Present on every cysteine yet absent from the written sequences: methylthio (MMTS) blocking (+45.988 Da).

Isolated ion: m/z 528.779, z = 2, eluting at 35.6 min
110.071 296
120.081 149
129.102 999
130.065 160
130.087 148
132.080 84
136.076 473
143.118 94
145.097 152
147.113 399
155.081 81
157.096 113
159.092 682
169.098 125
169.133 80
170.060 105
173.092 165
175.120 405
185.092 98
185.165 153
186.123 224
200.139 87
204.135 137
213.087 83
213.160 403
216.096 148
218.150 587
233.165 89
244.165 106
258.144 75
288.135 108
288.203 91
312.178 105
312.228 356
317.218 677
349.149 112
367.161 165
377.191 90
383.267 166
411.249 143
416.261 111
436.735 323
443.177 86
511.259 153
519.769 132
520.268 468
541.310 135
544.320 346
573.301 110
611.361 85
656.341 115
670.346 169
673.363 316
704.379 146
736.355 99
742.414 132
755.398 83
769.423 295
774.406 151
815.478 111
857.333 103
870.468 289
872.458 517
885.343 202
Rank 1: WTVEHSLGK
Estimated confidence: almost certain
Modifications: none
Formula: C48H73N13O14
Calculated mass: 1055.5400 Da
Bonds covered: 7 of 8
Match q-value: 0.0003
Observed mass: 1055.543 Da
Residues the ladder does not order: H5-S6
Peaks accounted for:
y1-H2O	129.102
imm. W	159.092
y3	317.218
prec-NH3++	520.268
y1	147.113
imm. H	110.071
y7	769.423
y8	870.468
y2-H2O	186.123
y6	670.346
y1-NH3	130.087
y2	204.135
y5	541.310
prec-H2O++	519.769
b2	288.135
internal SLG	258.144

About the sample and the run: Taxonomy: Rattus norvegicus. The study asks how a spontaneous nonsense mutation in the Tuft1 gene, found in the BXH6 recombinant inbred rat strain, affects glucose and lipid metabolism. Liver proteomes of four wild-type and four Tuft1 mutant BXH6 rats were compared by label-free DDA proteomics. Conditions of this sample: strain: BXH6 recombinant inbred; material: liver; genotype: Tuft1 nonsense mutant. The digest was prepared with trypsin. Peptides were fragmented with HCD and the spectra were recorded on Orbitrap Exploris 480.